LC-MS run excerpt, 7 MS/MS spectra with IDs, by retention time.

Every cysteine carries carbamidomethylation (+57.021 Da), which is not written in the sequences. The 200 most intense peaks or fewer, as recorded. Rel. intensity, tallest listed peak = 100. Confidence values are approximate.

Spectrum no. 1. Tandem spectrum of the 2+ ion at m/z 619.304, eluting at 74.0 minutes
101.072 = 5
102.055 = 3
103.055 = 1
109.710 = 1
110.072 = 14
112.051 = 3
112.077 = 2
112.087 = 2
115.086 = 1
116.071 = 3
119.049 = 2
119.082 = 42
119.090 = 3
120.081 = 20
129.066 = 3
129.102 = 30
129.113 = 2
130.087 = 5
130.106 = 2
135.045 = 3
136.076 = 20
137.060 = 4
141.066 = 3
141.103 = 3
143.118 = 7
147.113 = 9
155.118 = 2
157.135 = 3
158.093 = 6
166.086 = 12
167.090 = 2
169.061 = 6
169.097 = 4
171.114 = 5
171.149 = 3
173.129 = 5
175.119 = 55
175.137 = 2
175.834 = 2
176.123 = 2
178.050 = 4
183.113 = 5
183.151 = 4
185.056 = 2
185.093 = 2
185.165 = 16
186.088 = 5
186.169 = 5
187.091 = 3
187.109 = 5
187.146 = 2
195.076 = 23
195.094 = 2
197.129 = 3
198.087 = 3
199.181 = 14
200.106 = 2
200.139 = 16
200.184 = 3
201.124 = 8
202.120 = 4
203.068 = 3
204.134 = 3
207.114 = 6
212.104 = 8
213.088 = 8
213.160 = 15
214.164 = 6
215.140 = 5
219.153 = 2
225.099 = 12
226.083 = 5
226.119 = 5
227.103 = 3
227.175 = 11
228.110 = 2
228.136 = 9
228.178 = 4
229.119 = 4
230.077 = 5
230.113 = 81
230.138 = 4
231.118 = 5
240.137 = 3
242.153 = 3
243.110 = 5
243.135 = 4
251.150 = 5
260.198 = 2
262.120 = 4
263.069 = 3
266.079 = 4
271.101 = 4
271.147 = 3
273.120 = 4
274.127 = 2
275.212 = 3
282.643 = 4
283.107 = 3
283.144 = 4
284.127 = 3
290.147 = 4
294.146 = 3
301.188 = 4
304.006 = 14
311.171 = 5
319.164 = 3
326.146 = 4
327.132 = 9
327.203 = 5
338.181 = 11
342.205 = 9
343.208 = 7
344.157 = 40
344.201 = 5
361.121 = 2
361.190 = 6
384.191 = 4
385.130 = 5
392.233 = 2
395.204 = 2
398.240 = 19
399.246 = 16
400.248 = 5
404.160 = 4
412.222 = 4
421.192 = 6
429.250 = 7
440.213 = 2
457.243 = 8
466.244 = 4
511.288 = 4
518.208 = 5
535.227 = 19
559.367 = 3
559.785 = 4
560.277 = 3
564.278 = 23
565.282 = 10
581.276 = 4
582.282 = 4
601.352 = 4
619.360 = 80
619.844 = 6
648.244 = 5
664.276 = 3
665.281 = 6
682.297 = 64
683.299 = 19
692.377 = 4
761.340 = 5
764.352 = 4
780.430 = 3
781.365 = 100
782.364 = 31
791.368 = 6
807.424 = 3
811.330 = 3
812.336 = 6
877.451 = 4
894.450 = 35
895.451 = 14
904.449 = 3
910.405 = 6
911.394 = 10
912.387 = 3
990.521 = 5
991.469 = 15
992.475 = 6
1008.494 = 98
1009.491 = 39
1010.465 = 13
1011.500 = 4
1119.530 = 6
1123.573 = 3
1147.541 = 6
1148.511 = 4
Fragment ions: imm Q 101.072; imm R-NH3 112.087; imm F 120.081; imm R 129.113; y1-NH3 158.093; y1 175.119; y1 13C 176.123; int. IV-CO 185.165; int. IV-CO 13C 186.169; int. NI-CO 200.139; a2 202.120; b2-H2O 212.104; b2-NH3 213.088; int. IV 213.160; int. IV 13C 214.164; int. NI 228.136; b2 230.113; b2 13C 231.118; int. QN 243.110; int. FN 262.120; y2-NH3 273.120; y2 290.147; b3-H2O 326.146; b3-NH3 327.132; int. NIV 327.203; b3 344.157; int. VFN 361.190; y3-NH3 404.160; y3 421.192; b4-NH3 440.213; b4 457.243; y4-NH3 518.208; y4 535.227; y5-NH3 665.281; y5 682.297; y5 13C 683.299; y6 781.365; y6 13C 782.364; y7 894.450; y7 13C 895.451; y8-NH3 991.469; y8-NH3 13C 992.475; y8 1008.494; y8 13C 1009.491; y9-NH3 1119.530
Putative IDs:
- TQNIVFNMDR (confidence 0.99)
Mods: none | Monoisotopic mass: 1236.5921 Da

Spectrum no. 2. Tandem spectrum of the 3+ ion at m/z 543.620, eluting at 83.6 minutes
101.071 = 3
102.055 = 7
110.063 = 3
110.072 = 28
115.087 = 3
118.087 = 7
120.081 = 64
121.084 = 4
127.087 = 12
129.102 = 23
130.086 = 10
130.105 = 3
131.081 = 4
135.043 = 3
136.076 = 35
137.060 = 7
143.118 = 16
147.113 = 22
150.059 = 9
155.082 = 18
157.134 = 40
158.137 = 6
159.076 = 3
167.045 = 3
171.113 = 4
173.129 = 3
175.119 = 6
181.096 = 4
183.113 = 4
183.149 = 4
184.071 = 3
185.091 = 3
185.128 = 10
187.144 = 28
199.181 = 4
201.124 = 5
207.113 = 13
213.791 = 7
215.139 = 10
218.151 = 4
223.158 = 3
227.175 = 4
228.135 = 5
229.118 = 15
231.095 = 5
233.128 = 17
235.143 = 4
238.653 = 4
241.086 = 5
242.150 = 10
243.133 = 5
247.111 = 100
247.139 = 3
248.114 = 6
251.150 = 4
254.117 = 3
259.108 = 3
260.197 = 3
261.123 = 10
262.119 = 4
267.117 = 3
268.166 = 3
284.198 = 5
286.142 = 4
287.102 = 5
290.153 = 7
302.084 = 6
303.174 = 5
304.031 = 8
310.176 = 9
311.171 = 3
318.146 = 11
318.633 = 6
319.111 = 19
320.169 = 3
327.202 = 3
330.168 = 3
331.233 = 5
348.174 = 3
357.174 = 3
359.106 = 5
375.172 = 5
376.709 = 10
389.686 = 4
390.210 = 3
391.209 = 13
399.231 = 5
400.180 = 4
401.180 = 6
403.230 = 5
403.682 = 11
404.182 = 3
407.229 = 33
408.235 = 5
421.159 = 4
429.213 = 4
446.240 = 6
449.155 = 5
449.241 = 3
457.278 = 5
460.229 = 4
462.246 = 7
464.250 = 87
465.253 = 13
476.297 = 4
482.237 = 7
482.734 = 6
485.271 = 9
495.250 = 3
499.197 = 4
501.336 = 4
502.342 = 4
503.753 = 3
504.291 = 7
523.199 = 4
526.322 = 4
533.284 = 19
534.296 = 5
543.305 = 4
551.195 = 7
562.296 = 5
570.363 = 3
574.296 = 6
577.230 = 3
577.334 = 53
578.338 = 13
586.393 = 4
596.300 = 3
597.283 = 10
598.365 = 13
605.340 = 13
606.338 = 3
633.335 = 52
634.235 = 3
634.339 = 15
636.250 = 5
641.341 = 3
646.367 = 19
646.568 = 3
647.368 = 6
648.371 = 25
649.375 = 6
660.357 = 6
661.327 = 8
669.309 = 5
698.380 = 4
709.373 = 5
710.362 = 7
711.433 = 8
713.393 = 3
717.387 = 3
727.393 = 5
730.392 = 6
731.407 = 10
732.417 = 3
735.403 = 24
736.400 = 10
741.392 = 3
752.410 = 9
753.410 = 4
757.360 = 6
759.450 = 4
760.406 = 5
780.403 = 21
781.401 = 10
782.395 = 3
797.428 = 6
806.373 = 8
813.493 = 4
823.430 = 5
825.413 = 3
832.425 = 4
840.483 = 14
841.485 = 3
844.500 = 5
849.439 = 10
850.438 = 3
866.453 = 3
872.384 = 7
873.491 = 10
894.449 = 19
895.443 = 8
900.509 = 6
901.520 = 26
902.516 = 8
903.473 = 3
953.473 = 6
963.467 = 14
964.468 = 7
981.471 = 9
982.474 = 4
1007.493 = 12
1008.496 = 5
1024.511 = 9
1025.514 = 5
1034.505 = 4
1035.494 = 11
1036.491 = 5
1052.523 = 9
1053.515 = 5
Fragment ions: imm E 102.055; imm F 120.081; imm F 13C 121.084; y1-H2O 129.102; y1-NH3 130.086; y1-H2O 13C 130.105; imm Y 136.076; y1 147.113; a2 207.113; int. AIG 242.150; int. IGP 268.166; y2 310.176; int. GPY 318.146; b3 391.209; y3 407.229; y3 13C 408.235; y4-H2O 446.240; y4 464.250; y4 13C 465.253; a4 476.297; b8-H2O(2+) 482.237; b4 504.291; int. YRIE 562.296; b10-H2O(2+) 574.296; y5 577.334; y5 13C 578.338; a5 605.340; b5 633.335; b5 13C 634.339; y6 648.371; y6 13C 649.375; y7-H2O 717.387; y7 735.403; y7 13C 736.400; a6 752.410; a6 13C 753.410; b6 780.403; b6 13C 781.401; y8-NH3 832.425; y8 849.439; y8 13C 850.438; a7 866.453; b7 894.449; b8-H2O 963.467; b8-H2O 13C 964.468; b8 981.471; b8 13C 982.474; b9-H2O 1034.505; b9-NH3 1035.494; b9-NH3 13C 1036.491; b9 1052.523
Putative IDs:
- AYRIEFNSAIGPYK (confidence 0.99)
Mods: none | Monoisotopic mass: 1627.8358 Da | Source protein: Glutamate dehydrogenase (gdhA, A0AAI8MPV1) | Taxon: Helicobacter cinaedi

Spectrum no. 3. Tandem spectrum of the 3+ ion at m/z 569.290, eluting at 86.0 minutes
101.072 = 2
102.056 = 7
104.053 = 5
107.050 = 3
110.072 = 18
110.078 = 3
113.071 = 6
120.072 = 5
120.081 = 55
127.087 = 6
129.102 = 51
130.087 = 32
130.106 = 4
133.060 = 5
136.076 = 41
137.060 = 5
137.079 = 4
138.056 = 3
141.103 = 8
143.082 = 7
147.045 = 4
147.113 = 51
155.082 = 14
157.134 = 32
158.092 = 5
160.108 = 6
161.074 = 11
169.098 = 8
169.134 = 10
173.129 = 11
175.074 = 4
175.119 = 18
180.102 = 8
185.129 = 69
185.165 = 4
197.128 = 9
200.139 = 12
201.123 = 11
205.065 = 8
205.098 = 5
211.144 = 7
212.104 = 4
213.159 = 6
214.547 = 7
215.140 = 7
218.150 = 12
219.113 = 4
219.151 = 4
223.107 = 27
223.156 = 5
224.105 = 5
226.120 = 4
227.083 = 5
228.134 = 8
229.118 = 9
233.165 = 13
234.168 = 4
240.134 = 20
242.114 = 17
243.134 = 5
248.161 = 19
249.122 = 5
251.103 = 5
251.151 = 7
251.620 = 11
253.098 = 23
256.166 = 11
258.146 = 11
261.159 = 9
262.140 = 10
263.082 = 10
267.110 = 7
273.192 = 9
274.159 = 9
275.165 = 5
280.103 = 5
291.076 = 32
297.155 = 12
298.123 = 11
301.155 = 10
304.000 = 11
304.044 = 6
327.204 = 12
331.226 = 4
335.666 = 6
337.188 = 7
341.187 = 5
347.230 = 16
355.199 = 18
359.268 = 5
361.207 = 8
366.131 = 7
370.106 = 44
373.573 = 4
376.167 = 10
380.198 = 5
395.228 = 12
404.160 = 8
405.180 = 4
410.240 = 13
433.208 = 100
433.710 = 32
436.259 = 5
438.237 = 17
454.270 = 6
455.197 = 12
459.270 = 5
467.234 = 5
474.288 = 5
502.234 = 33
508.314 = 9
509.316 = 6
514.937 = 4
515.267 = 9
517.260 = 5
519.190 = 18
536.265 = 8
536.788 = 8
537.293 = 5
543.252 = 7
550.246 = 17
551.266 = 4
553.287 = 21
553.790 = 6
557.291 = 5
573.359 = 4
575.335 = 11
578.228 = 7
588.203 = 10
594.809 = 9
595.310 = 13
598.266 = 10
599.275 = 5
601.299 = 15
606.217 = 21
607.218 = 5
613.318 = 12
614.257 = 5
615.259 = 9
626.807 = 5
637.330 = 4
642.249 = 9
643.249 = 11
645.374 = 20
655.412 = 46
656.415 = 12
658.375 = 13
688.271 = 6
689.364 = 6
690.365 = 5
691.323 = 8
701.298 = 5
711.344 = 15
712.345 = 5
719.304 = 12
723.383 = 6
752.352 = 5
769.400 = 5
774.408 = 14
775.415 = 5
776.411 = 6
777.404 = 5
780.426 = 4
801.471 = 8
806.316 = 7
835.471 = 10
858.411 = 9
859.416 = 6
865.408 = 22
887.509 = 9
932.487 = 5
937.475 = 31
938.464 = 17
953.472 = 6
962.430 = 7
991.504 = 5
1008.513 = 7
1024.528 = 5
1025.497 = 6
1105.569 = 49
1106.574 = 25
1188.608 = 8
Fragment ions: imm E 102.056; imm M 104.053; imm H 110.072; imm F 120.081; y1-H2O 129.102; y1-NH3 130.087; y1-H2O 13C 130.106; imm Y 136.076; imm Y 13C 137.079; y1 147.113; a2 169.134; b2 197.128; int. PGS-H2O 224.105; int. GSI-H2O 240.134; int. PGS 242.114; y2 248.161; int. GSI 258.146; b4 341.187; int. PGSI 355.199; y3 395.228; int. GSIM(ox) 405.180; b5-H2O 436.259; b5 454.270; int. PGSIM(ox) 502.234; y4 508.314; y4 13C 509.316; y14(3+) 536.265; int. YEHL 543.252; y9(2+) 553.287; y9(2+) 13C 553.790; y10-CH4SO(2+) 594.809; y10-CH4SO(2+) 13C 595.310; b6 601.299; y10(2+) 626.807; y5 645.374; int. PAYEHL 711.344; int. PAYEHL 13C 712.345; b8 769.400; y6 774.408; y6 13C 775.415; y7 937.475; y8 1008.513; y9 1105.569; y9 13C 1106.574; y10-CH4SO 1188.608
Putative IDs:
- VPGSIM(ox)PAYEHLFTK (confidence 0.99)
Mods: oxidation on M6 | Monoisotopic mass: 1704.8545 Da | Source protein: Cb-type cytochrome C oxidase subunit II (fixO, A0AAI8QI36) | Taxon: Helicobacter cinaedi

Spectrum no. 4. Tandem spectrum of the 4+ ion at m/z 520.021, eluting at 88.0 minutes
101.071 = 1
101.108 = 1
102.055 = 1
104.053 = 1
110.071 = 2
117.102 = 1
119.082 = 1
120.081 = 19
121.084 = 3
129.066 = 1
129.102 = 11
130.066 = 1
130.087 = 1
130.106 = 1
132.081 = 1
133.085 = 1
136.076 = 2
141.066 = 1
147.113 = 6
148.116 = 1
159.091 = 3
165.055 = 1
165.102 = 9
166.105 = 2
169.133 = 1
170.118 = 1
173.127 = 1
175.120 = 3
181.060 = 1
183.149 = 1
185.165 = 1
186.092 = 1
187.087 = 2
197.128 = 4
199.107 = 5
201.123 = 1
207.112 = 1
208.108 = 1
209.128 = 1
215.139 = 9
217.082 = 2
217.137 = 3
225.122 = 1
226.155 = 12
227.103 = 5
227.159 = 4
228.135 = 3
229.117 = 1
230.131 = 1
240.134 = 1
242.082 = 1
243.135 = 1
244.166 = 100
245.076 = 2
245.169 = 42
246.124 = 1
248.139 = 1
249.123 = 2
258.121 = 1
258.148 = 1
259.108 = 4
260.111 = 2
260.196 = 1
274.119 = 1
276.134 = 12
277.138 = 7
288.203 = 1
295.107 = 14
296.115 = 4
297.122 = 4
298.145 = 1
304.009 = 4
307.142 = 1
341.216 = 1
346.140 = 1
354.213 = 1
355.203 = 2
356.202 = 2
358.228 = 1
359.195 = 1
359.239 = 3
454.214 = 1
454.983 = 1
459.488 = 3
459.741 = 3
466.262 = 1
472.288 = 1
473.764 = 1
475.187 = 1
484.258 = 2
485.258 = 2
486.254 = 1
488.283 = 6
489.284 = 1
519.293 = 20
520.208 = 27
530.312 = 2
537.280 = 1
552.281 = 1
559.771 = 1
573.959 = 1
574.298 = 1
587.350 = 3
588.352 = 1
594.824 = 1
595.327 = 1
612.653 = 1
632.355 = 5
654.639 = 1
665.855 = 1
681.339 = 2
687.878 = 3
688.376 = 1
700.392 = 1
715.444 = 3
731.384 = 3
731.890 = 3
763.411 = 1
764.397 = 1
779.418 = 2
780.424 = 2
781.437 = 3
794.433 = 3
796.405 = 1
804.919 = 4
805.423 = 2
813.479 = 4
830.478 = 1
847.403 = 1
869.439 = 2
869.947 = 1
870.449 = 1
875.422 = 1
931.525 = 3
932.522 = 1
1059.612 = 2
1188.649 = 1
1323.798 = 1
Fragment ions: imm K 101.108; a1 102.055; imm F 120.081; imm F 13C 121.084; imm W 159.091; y1 175.120; a2 215.139; b2-H2O 225.122; b2 243.135; y2 288.203; y6(2+) 358.228; y3 359.239; y15(4+) 459.488; y15(4+) 13C 459.741; y8(2+) 466.262; y4 488.283; y4 13C 489.284; y9(2+) 530.312; y5 587.350; y5 13C 588.352; y10(2+) 594.824; y10(2+) 13C 595.327; y11(2+) 687.878; y11(2+) 13C 688.376; y6 715.444; y12(2+) 731.384; y12(2+) 13C 731.890; y13-NH3(2+) 796.405; y13(2+) 804.919; y13(2+) 13C 805.423; y7 830.478; y14(2+) 869.439; y14(2+) 13C 869.947; y14(2+) 13C2 870.449; y8 931.525; y8 13C 932.522; y9 1059.612; y10 1188.649
Putative IDs:
- ELPEFSWEKTDKVEAIR (confidence 0.99)
Mods: none | Monoisotopic mass: 2076.0528 Da | Source protein: S-adenosylmethionine synthase (metK, A0AAI8QG96) | Taxon: Helicobacter cinaedi

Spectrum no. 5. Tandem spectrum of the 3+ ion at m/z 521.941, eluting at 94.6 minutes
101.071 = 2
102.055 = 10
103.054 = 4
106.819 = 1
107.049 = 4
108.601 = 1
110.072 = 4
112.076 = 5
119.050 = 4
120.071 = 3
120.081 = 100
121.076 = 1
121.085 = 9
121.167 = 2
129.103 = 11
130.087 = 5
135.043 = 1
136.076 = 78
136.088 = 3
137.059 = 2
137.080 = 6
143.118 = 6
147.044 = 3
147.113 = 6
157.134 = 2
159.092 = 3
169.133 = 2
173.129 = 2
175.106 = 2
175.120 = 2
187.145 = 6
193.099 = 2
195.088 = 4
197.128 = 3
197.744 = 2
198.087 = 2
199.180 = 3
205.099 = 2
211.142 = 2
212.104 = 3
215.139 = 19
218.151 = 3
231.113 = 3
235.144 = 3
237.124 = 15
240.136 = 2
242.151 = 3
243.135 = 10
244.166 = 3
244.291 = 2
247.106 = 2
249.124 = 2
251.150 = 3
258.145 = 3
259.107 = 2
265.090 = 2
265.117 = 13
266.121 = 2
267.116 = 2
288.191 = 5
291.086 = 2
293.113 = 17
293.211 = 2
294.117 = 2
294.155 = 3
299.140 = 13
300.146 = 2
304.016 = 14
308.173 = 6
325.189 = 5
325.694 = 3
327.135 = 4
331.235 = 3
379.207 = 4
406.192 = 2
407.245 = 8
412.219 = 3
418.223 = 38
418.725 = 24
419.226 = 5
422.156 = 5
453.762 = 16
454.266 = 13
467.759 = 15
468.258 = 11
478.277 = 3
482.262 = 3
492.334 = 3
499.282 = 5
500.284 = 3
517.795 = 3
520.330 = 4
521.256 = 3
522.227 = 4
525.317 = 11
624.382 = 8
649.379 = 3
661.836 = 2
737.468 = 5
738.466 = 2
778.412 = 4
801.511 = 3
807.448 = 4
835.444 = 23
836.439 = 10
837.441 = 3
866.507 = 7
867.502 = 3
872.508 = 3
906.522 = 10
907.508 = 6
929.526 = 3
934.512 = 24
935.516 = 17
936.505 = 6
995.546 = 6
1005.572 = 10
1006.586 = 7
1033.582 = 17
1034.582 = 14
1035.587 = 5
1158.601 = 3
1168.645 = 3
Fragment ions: imm E 102.055; imm H 110.072; y1-H2O 129.103; y1-NH3 130.087; imm Y 136.076; imm Y 13C 137.080; y1 147.113; a2 215.139; y2 218.151; b2 243.135; int. VGH 294.155; int. GHI 308.173; y3 331.235; int. GHIA 379.207; b3 406.192; int. YEE 422.156; y5 525.317; y6 624.382; y7 737.468; y7 13C 738.466; y8 866.507; y8 13C 867.502; y9 995.546; y10 1158.601
Putative IDs:
- IEYYEELVGHIAK (confidence 0.99)
Mods: none | Monoisotopic mass: 1562.7981 Da | Source protein: Cyclic dehypoxanthine futalosine synthase (mqnC, A0AAI8ML93) | Taxon: Helicobacter cinaedi

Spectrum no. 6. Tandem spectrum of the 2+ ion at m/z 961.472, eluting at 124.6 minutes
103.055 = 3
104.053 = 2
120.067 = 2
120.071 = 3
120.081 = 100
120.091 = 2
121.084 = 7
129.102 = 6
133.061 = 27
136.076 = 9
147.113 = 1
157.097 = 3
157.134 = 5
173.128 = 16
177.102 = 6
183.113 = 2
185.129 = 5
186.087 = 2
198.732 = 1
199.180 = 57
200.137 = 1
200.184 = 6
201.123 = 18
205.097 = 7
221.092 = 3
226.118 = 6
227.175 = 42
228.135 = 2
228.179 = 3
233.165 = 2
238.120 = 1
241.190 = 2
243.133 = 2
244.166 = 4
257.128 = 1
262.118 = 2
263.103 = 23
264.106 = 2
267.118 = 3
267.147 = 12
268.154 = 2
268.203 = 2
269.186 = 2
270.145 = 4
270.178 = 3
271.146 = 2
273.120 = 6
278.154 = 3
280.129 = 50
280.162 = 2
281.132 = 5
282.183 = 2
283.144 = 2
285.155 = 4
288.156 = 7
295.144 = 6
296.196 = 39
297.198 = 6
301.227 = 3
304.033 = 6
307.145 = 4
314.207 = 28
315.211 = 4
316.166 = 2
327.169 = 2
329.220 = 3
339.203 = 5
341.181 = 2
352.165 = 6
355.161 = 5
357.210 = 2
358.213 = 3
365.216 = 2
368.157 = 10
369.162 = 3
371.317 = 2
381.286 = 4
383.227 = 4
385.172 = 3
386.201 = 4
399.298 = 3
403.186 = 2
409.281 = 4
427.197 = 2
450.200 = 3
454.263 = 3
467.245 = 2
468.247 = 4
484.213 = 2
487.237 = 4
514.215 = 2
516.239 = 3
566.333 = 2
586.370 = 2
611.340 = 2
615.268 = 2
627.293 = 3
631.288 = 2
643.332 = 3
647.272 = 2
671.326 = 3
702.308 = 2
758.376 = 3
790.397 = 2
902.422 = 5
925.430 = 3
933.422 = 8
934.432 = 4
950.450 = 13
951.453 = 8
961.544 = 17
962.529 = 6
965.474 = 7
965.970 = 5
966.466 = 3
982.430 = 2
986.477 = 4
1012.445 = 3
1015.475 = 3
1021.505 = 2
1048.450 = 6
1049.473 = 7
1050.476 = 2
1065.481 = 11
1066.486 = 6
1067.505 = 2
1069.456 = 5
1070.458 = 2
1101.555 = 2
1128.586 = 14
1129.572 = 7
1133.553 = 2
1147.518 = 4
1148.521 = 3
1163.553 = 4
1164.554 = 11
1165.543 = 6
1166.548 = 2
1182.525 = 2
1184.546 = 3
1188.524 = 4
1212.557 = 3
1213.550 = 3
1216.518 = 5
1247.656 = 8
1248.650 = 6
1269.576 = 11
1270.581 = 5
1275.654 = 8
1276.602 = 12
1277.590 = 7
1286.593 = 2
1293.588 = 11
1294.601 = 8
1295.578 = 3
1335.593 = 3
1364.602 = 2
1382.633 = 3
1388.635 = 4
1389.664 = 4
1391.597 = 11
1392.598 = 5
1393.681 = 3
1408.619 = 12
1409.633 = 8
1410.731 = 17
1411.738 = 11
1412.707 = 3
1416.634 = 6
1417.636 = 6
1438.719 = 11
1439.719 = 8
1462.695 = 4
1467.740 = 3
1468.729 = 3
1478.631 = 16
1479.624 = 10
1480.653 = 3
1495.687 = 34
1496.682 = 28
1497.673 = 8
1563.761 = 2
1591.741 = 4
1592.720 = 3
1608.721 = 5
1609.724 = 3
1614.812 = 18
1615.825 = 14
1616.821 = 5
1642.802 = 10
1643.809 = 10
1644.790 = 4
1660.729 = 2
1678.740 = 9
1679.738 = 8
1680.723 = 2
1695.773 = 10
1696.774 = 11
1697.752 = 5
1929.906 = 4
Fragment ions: imm F 120.081; imm F 13C 121.084; y1 133.061; imm Y 136.076; int. LS-CO 173.128; int. GF-CO 177.102; int. LS-H2O 183.113; a2 199.180; a2 13C 200.184; int. LS 201.123; int. GF 205.097; int. YG 221.092; b2 227.175; b2 13C 228.179; y2-H2O 262.118; y2-NH3 263.103; y2-NH3 13C 264.106; int. FF-CO 267.147; int. FF-CO 13C 268.154; int. SLS-H2O 270.145; int. SLS-H2O 13C 271.146; y2 280.129; y2 13C 281.132; int. SLS 288.156; int. FF 295.144; b3-H2O 296.196; b3-H2O 13C 297.198; b3 314.207; b3 13C 315.211; int. GFF 352.165; int. FYG 368.157; int. FYG 13C 369.162; b4-H2O 409.281; y3 427.197; y4 484.213; b6-H2O 611.340; y7-NH3 933.422; y7-NH3 13C 934.432; y7 950.450; y7 13C 951.453; y8-NH3 1048.450; y8 1065.481; y8 13C 1066.486; b10 1128.586; y9-NH3 1147.518; y9-NH3 13C 1148.521; y9 1164.554; a11 1247.656; a11 13C 1248.650; b11 1275.654; y10 1293.588; y10 13C 1294.601; y11-NH3 1391.597; y11-NH3 13C 1392.598; y11 1408.619; y11 13C 1409.633; a12 1410.731; a12 13C 1411.738; b12 1438.719; b12 13C 1439.719; y12-NH3 1478.631; y12-NH3 13C 1479.624; y13 1608.721; y13 13C 1609.724; a14 1614.812; a14 13C 1615.825; a14 13C2 1616.821; b14 1642.802; b14 13C 1643.809; y14-NH3 1678.740; y14-NH3 13C 1679.738; y14 1695.773; y14 13C 1696.774
Putative IDs:
- LLSLSDEVDRFYGFFN (confidence 0.99)
Mods: none | Monoisotopic mass: 1920.9258 Da | Source protein: Outer membrane efflux protein (HCBAA847_2115, A0AAI8MKR4) | Taxon: Helicobacter cinaedi

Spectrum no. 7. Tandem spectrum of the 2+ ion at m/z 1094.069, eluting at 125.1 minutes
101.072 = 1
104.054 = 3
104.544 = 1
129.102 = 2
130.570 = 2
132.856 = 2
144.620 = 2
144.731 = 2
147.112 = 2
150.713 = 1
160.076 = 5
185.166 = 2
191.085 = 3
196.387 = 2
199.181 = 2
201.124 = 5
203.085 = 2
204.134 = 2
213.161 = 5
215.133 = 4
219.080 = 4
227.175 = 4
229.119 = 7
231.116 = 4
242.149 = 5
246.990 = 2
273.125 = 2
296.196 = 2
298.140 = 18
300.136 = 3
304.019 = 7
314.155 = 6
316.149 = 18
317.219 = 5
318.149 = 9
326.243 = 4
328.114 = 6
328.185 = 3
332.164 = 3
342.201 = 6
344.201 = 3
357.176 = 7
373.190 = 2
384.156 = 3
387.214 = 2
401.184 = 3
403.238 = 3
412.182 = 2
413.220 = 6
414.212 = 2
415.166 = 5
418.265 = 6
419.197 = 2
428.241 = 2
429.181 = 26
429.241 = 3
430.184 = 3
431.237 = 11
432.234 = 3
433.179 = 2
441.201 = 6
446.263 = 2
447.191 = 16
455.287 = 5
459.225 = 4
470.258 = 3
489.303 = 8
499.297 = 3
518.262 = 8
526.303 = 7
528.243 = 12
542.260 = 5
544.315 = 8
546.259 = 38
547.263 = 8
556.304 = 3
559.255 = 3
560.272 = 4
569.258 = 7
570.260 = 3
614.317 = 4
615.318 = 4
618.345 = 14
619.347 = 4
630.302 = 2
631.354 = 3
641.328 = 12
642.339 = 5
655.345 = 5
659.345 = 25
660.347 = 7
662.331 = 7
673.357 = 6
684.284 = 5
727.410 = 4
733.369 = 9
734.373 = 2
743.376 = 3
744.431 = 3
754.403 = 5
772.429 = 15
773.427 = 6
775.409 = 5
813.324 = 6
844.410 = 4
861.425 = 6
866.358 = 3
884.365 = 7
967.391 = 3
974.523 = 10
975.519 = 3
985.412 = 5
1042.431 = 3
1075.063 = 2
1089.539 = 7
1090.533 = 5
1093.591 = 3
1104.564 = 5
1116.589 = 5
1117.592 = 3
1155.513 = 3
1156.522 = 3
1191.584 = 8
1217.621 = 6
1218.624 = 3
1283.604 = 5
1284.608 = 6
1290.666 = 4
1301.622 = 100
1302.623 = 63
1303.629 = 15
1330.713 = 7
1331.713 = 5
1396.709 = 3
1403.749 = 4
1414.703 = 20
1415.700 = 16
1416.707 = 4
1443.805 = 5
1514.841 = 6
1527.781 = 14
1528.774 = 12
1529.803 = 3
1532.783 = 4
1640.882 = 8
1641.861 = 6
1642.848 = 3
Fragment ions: b3 357.176; b5 542.260; b6 655.345; y9 1104.564; y10 1191.584; y11 1290.666; b13 1396.709; y12 1403.749; y13 1532.783
Putative IDs:
- ELNANLELVSPSELENFLR (confidence 0.85)
- anything else (confidence 0.15)
Mods: none | Monoisotopic mass: 2186.1219 Da

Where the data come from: The sample originates from Helicobacter cinaedi CCUG 18818 = ATCC BAA-847. Proteome of Helicobacter cinaedi strain BAA-847 was profiled under standard culture conditions and after 24 h infection of M1-type macrophages derived from donor blood, to find proteins linked to pathogenicity and foam cell formation. For digestion, trypsin was used. Instrument for these spectra: Q Exactive HF.